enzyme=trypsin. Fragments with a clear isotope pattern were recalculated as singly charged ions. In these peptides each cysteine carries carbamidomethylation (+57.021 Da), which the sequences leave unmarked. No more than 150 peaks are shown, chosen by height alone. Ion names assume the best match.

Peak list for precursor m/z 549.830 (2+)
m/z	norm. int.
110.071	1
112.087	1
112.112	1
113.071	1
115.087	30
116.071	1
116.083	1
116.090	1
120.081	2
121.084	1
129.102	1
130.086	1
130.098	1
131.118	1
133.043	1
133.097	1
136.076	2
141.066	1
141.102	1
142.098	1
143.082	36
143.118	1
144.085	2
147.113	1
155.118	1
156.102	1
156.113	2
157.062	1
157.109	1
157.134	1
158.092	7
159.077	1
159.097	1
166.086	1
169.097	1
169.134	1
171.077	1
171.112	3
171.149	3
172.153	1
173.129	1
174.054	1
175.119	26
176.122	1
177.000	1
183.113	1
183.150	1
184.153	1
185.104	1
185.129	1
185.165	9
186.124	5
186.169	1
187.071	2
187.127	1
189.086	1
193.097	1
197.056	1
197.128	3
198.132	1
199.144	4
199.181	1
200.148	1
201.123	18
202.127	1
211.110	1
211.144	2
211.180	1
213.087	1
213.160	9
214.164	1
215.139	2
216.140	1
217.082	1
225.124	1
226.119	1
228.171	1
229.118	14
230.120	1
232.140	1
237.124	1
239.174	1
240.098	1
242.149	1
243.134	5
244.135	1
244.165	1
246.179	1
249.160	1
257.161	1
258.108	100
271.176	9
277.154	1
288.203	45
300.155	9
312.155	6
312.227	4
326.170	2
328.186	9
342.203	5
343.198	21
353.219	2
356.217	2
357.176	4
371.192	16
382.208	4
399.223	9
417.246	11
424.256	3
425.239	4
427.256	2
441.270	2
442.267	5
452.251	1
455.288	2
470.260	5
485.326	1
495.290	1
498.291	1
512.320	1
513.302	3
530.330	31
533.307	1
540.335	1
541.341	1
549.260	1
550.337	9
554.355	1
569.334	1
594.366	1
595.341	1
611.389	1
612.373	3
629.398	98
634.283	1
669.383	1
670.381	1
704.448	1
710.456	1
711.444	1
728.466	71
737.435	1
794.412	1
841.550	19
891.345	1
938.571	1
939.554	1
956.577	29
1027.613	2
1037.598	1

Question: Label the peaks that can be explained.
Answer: 112.09 [R-NH3 immonium]; 115.09 [a2]; 116.09 [a2 iso1]; 143.08 [b2]; 144.09 [b2 iso1]; 157.11 [y1-H2O]; 158.09 [y1-NH3]; 159.08 [internal AD-CO]; 159.10 [y1-NH3 iso1]; 171.15 [internal VV-CO]; 172.15 [internal VV-CO iso1]; 175.12 [y1]; 176.12 [y1 iso1]; 185.17 [internal LV-CO]; 186.17 [internal LV-CO iso1]; 187.07 [internal AD]; 199.14 [internal VV]; 200.15 [internal VV iso1]; 201.12 [internal DL-CO]; 202.13 [internal DL-CO iso1]; 213.16 [internal LV]; 214.16 [internal LV iso1]; 215.14 [internal LE-CO]; 216.14 [internal LE-CO iso1]; 225.12 [internal LE-H2O]; 229.12 [internal DL]; 230.12 [internal DL iso1]; 240.10 [b3-H2O]; 243.13 [internal LE]; 244.14 [internal LE iso1]; 258.11 [b3]; 271.18 [y2-NH3]; 288.20 [y2]; 300.16 [internal ADL]; 312.23 [internal LVV]; 328.19 [internal DLV]; 342.20 [internal VLE]; 343.20 [a4]; 356.22 [internal LEL]; 371.19 [b4]; 399.22 [internal ADLV]; 417.25 [y3]; 427.26 [internal DLVV]; 441.27 [internal VVLE]; 442.27 [a5]; 452.25 [b5-H2O]; 455.29 [internal VLEL]; 470.26 [b5]; 512.32 [y4-H2O]; 513.30 [y4-NH3]; 530.33 [y4]; 569.33 [b6]; 611.39 [y5-H2O]; 612.37 [y5-NH3]; 629.40 [y5]; 710.46 [y6-H2O]; 711.44 [y6-NH3]; 728.47 [y6]; 841.55 [y7]; 938.57 [y8-H2O]; 939.55 [y8-NH3]; 956.58 [y8]; 1027.61 [y9]

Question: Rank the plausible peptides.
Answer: AADLVVLELR
Conf.: secure